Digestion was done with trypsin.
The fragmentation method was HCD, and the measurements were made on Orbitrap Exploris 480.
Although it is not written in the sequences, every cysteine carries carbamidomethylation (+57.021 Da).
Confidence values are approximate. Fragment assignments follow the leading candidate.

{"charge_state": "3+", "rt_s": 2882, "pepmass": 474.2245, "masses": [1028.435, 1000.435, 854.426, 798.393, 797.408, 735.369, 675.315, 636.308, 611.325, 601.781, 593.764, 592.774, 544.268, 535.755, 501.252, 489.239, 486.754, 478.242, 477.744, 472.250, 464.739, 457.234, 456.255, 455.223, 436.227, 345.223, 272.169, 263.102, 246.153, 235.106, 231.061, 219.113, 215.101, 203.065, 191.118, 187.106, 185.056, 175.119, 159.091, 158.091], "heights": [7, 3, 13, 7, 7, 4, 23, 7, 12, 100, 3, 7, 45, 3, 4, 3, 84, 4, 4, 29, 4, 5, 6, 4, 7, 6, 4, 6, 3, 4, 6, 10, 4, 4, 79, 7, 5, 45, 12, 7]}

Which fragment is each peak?
158.091 y1-NH3; 159.091 immonium W; 175.119 y1; 191.118 a2; 203.065 int. DD-CO; 219.113 b2; 231.061 int. DD; 235.106 int. FD-CO; 263.102 int. FD; 436.227 y7(2+); 455.223 y4-NH3; 472.250 y4; 477.744 y8-H2O(2+); 478.242 y8-NH3(2+); 486.754 y8(2+); 535.755 y9-NH3(2+); 544.268 y9(2+); 592.774 y10-H2O(2+); 601.781 y10(2+); 611.325 y5-NH3; 675.315 y11(2+); 797.408 y6-NH3; 854.426 y7-NH3

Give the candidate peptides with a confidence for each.
AFDDTGWRPAER, probability 0.99

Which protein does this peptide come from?
Aminotransferase (DegT/DnrJ/EryC1/StrS-family) (Rmet_2724, Q1LJS9), residues 339 to 350.

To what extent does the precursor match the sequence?
Calculation gives m/z 474.2250, hence an error of -1.0 ppm.

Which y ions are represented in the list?
y1, y4, y7, y8, y9, y10 and y11.